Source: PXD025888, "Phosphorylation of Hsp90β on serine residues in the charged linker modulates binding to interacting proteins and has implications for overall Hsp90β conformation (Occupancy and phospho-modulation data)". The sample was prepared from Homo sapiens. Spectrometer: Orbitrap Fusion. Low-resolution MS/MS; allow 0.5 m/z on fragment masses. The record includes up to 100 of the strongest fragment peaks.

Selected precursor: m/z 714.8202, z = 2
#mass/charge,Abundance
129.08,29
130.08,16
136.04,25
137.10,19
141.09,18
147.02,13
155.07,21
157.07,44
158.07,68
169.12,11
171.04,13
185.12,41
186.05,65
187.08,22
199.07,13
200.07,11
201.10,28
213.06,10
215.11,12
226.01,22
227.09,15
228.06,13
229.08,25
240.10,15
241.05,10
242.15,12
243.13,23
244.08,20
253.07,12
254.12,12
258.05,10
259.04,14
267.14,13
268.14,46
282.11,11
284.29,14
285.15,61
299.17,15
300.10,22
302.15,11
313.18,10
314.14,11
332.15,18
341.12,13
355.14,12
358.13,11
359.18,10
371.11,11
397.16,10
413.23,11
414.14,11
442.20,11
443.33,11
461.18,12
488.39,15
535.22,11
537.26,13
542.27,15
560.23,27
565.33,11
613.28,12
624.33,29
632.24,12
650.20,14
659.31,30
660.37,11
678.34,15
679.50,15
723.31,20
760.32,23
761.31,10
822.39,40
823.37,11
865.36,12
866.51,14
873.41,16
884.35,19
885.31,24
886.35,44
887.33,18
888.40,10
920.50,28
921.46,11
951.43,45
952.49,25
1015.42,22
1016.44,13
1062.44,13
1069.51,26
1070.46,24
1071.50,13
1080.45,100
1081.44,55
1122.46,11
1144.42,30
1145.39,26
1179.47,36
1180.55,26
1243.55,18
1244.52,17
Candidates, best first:
* NAVEEYVYEM(+15.99)R(+10.01) [confident]
Chemical formula: C55[13C]6H91N11[15N]4O22S; Precursor error: -0.6 ppm; Intensity explained: 41%; Order not fixed by the main ion series: N1-A2
Labelled peaks: 185.12 -> y1 | 332.15 -> y2 | 461.18 -> y3 | 624.33 -> y4 | 723.31 -> y5 | 886.35 -> y6 | 1015.42 -> y7 | 1144.42 -> y8 | 1243.55 -> y9 | 186.05 -> b2 | 285.15 -> b3 | 414.14 -> b4 | 314.14 -> y2-H2O | 169.12 -> b2-NH3 | 267.14 -> b3-H2O | 268.14 -> b3-NH3 | 397.16 -> b4-NH3 | 951.43 -> b8-NH3 | 1080.45 -> b9-NH3 | 158.07 -> a2 | 136.04 -> imm. Y | 887.33 -> y6 M+1 | 952.49 -> b8-NH3 M+1 | 1016.44 -> y7 M+1 | 1081.44 -> b9-NH3 M+1 | 1145.39 -> y8 M+1